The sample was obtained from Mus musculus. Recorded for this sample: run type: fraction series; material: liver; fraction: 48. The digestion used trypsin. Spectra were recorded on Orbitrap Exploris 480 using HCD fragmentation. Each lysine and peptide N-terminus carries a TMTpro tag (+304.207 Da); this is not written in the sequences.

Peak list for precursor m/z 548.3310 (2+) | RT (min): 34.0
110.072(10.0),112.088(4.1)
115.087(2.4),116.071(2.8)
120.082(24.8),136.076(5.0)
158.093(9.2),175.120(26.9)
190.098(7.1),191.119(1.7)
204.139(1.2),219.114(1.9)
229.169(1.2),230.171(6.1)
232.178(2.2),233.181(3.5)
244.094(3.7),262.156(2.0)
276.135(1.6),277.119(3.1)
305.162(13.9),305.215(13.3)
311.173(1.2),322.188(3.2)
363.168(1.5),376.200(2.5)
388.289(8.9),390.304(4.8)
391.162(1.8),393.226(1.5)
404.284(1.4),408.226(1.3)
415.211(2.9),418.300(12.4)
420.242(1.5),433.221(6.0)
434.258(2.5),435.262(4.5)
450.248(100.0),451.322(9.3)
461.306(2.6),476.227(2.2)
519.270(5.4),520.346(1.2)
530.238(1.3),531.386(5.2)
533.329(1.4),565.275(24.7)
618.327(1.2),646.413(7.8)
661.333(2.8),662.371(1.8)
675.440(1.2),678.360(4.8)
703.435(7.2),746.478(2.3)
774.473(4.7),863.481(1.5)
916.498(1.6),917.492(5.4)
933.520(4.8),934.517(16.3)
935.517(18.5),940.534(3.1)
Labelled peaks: {"450.248": "y4", "175.120": "y1", "120.082": "imm F", "305.162": "y2-NH3", "305.215": "tag ion", "158.093": "y1-NH3", "646.413": "b3", "703.435": "b4", "433.221": "y4-NH3", "774.473": "b5", "112.088": "imm R-NH3", "322.188": "y2", "376.200": "y3-NH3", "434.258": "b1", "746.478": "a5", "219.114": "internal-AF", "191.119": "internal-AF-CO", "276.135": "internal-GAF", "393.226": "y3", "533.329": "b2", "675.440": "a4"}
Assignment: EVIGAFR
Estimated probability: 0.99
Chemical formula: C44[13C]7H83N11[15N]2O13
Calculated monoisotopic mass: 1094.6409 Da
Share of listed intensity explained: 53%
Observed mass: 1094.647 Da
Order not fixed by the main ion series: none